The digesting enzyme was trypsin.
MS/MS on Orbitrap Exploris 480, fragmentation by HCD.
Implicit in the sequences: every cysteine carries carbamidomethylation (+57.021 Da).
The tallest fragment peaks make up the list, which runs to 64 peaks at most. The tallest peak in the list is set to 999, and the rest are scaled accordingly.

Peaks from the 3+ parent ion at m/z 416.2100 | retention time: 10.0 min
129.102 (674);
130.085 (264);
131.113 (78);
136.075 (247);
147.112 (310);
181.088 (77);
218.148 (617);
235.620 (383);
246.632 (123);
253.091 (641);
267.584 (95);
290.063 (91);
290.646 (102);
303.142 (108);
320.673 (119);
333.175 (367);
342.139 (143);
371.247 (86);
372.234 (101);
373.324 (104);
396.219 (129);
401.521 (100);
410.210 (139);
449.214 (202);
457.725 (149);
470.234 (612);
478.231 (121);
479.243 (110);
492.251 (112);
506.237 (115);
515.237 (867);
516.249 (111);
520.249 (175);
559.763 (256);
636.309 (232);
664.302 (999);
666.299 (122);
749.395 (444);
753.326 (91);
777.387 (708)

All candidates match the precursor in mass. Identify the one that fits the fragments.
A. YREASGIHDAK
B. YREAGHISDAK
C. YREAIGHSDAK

Chosen: A (YREASGIHDAK). b and y ions matched: 12 for A, 7 for B and 7 for C.

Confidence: confident, 99%
Explained peaks: 147.11 -> y1; 218.15 -> y2; 333.18 -> y3; 470.23 -> y4; 235.62 -> y4(2+); 320.67 -> y6(2+); 449.21 -> b3; 520.25 -> b4; 664.30 -> b6; 777.39 -> b7; 457.73 -> b8(2+); 515.24 -> b9(2+); 129.10 -> y1-H2O; 130.09 -> y1-NH3; 303.14 -> b2-NH3; 506.24 -> b9-H2O(2+); 492.25 -> a4; 636.31 -> a6; 749.40 -> a7; 410.21 -> prec-H2O(3+); 253.09 -> internal HD; 136.08 -> imm(Y)